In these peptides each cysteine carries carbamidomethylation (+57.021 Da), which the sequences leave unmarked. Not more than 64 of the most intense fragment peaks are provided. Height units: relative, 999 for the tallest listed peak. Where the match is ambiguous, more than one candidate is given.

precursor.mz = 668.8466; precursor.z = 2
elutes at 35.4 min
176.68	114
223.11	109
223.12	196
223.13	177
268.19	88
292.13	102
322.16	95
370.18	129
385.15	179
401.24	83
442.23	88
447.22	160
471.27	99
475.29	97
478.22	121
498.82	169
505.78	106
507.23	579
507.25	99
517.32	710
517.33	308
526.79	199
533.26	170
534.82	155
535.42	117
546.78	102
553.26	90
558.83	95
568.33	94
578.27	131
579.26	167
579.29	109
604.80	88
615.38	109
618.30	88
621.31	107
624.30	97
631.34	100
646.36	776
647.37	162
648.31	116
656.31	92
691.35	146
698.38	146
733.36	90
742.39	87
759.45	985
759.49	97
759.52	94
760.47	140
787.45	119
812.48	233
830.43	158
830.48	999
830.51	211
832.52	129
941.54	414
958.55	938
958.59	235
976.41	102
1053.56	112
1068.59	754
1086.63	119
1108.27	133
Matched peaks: 223.11 [a2] | 292.13 [YQ internal] | 471.27 [y9-NH3^2] | 507.23 [b4] | 517.32 [y5] | 578.27 [b5] | 646.36 [y6] | 691.35 [b6] | 759.45 [y7] | 812.48 [y8-H2O] | 830.48 [y8] | 958.55 [y9] | 1068.59 [y10-H2O]
Ranked matches:
  SYQQALEASIAR (confidence 90%)
Calculated mass: 1335.6783 Da; Precursor error: +0.3 ppm; Matched intensity: 49%; Bonds covered: 5 of 11; Neutral mass: 1335.679 Da

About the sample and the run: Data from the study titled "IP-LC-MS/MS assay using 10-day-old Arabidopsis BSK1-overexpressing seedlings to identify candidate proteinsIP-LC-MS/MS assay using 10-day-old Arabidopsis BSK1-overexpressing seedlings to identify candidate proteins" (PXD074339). This sample is of Arabidopsis thaliana origin. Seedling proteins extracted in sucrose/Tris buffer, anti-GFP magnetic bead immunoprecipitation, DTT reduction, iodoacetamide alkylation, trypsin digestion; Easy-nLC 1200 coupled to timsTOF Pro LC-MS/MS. Proteins were proteolysed with trypsin. Instrument: timsTOF Pro (fragmentation by CID).